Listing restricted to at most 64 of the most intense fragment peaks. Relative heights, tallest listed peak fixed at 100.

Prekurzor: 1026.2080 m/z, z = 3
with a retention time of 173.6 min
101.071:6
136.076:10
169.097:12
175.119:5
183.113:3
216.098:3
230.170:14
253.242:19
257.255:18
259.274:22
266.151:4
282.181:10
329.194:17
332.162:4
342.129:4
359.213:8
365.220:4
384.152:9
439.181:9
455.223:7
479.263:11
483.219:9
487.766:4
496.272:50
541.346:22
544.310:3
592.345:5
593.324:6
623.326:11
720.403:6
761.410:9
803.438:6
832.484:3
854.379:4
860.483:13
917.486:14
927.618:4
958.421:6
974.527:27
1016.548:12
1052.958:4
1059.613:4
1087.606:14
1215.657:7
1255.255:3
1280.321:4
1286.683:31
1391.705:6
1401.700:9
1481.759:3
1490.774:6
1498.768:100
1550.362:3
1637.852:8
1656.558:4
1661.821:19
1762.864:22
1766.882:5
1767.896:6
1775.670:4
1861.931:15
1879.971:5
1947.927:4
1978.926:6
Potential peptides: {"[+229.1629]-EHPPAVNIQVTYPDGNVVNFDIVPGR": "99%"}
Elemental formula: C136[13C]4H215N36[15N]O41
Precursor error: +1.3 ppm
Intensity explained: 72%
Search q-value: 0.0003
Observed mass: 3075.602 Da
Residues whose order the peaks leave open: P4-A5, G15-V17, F20-D21, I22-V23, P24-G25
Annotation:
| m/z | ion |
|---|---|
| 101.071 | immonium Q |
| 136.076 | immonium Y |
| 169.097 | int. PA |
| 175.119 | y1 |
| 230.170 | whole tag |
| 266.151 | int. PPA |
| 329.194 | y3 |
| 359.213 | b1 |
| 365.220 | int. PPAV |
| 384.152 | int. PDGN |
| 479.263 | int. PPAVN |
| 483.219 | int. PDGNV |
| 487.766 | b7^2 |
| 496.272 | b2 |
| 541.346 | y5 |
| 544.310 | b8^2 |
| 592.345 | int. PPAVNI |
| 593.324 | b3 |
| 761.410 | b5 |
| 803.438 | y7 |
| 832.484 | a6 |
| 860.483 | b6 |
| 917.486 | y8 |
| 974.527 | b7 |
| 1016.548 | y9 |
| 1059.613 | a8 |
| 1087.606 | b8 |
| 1215.657 | b9 |
| 1286.683 | y12 |
| 1401.700 | y13 |
| 1481.759 | y14-NH3 |
| 1498.768 | y14 |
| 1661.821 | y15 |
| 1762.864 | y16 |
| 1861.931 | y17 |

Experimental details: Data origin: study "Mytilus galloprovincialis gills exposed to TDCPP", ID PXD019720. Taxon: Mytilus galloprovincialis. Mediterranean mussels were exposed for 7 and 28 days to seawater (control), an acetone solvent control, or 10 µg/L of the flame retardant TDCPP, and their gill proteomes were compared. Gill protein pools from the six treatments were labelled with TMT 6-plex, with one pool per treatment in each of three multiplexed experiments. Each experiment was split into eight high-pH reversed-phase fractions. The protease used was trypsin. The instrument in this experiment was LTQ Orbitrap Elite.